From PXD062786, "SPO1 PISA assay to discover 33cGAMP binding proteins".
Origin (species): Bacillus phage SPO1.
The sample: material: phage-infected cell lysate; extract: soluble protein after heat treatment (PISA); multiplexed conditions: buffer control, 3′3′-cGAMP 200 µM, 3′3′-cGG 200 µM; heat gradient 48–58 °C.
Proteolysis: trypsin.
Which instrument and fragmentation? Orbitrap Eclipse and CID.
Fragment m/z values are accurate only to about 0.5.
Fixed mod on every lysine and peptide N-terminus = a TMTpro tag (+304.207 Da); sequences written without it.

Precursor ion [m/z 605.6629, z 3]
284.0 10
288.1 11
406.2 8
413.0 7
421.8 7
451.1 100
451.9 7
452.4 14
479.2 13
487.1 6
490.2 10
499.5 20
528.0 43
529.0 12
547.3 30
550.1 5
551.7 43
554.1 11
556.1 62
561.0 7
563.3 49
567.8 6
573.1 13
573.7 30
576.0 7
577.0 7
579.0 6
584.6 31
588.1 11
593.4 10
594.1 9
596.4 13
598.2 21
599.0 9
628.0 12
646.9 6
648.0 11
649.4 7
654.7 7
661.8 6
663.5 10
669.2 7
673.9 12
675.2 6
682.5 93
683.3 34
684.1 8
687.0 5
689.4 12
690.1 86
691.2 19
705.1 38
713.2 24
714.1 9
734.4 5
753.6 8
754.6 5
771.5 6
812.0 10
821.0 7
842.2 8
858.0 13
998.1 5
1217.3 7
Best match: TGNLPADEDFK (confident)
Modified residues: only the fixed ones
Formula: C68[13C]14H129N15[15N]4O26
Monoisotopic mass: 1813.9707 Da
Share of listed intensity explained: 50%
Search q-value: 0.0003
Stretches of unproven order: G2-N3, P5-A6
Annotated peaks: 406.2 = b1, 421.8 = y4++, 451.1 = y1, 479.2 = y5++, 487.1 = b7++, 551.7 = b8++, 554.1 = y7-H2O++, 563.3 = y7++, 577.0 = b3, 598.2 = y2, 599.0 = y2 iso1, 673.9 = b10-H2O++, 682.5 = b10++, 690.1 = b4, 691.2 = b4 iso1, 705.1 = y10++, 713.2 = y3, 714.1 = y3 iso1, 842.2 = y4, 1217.3 = b9